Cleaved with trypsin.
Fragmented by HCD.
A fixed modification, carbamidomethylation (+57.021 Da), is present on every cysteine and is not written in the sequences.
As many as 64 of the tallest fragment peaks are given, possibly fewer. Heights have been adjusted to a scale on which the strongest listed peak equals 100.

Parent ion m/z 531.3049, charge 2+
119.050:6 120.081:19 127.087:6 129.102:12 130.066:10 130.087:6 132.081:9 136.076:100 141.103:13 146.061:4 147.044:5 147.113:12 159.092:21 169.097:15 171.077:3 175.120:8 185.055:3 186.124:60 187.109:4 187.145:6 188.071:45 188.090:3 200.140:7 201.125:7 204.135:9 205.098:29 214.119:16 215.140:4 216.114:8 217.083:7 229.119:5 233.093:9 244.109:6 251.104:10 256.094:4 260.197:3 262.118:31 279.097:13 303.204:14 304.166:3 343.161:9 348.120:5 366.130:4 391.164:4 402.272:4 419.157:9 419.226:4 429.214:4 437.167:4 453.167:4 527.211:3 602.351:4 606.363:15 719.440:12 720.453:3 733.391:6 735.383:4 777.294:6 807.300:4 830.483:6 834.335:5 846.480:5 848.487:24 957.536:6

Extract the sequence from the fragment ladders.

Neutral mass 1060.595 Da (precursor m/z 531.3049, 2+).

y ladder (C-terminus first), start = water + proton (19.018):
y1 147.113: +128.095 = K
y2 204.135: +57.022 = G
y3 303.204: +99.069 = V
y4 402.272: +99.068 = V
y6 606.363: +204.091 = a mass that would fit F + G
y7 719.440: +113.077 = L/I
y8 848.487: +129.047 = E
Difference between MH+ and the last y ion: 213.12 = a mass that would fit G + R, or N + V

b ions in order from the N-terminus, measured from a proton (1.007):
b2 214.119: +213.112 = a mass that would fit G + R, or N + V
b3 343.161: +129.042 = E

That gives <213.112>EL<204.091>VVGK; these steps do not settle the rest. L = Leu or Ile.

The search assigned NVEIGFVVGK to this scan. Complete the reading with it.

NV weighs 213.111, for the gap of 213.112.
GF weighs 204.090, for the gap of 204.091.
Its calculated mass is 1060.592 Da, and the precursor gives 1060.595.

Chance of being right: 0.99
Explained peaks:
186.124 a2
848.487 y8
120.081 imm(F)
214.119 b2
606.363 y6
303.204 y3
129.102 y1-H2O
719.440 y7
147.113 y1
204.135 y2
343.161 b3
130.087 y1-NH3
830.483 y8-H2O
402.272 y4
187.109 y2-NH3
304.166 int GFV